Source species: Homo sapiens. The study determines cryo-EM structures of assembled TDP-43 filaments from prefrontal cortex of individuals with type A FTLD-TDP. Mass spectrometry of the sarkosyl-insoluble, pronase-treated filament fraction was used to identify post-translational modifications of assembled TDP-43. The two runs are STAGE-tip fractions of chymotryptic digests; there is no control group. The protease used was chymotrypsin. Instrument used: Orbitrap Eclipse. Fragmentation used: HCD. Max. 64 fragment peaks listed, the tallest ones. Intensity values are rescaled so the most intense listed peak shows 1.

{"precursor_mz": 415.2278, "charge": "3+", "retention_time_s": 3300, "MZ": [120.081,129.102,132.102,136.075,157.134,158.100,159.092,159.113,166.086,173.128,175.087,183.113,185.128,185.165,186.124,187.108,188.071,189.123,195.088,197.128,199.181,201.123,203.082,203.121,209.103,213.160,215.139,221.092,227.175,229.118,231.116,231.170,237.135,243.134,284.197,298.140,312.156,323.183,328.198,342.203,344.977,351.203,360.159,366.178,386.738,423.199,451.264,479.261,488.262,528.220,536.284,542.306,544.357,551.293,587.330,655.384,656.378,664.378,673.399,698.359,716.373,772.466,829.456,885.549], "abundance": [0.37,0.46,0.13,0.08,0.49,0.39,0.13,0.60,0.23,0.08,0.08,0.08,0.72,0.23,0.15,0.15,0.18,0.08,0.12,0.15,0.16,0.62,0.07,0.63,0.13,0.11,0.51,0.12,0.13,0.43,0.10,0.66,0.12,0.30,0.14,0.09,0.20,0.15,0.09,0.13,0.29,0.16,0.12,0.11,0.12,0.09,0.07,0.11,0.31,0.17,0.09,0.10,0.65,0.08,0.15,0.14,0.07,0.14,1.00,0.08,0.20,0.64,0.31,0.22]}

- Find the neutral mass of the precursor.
  1242.662 Da, i.e. (m/z − 1.00728) × 3.

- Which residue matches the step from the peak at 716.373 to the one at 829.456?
  The two peaks differ by 113.083; this matches leucine or isoleucine (L/I), residue mass 113.084.

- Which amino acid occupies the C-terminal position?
  Phenylalanine, written F.

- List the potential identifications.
  VESVLEVHGKF - high

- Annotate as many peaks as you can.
  y1 = 166.086 | y3 = 351.203 | y4 = 488.262 | y5 = 587.330 | y6 = 716.373 | y7 = 829.456 | b2 = 229.118 | y6-H2O = 698.359 | b3-H2O = 298.140 | a2 = 201.123 | imm F = 120.081

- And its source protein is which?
  Cullin-2 (CUL2, Q13617), residues 340 to 350.

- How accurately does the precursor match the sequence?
  From the calculated m/z, 415.2276, an error of +0.6 ppm follows.

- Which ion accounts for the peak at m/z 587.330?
  Ion: y5. m/z: 587.330. Corresponds to the last 5 residues (VHGKF), charge 1+.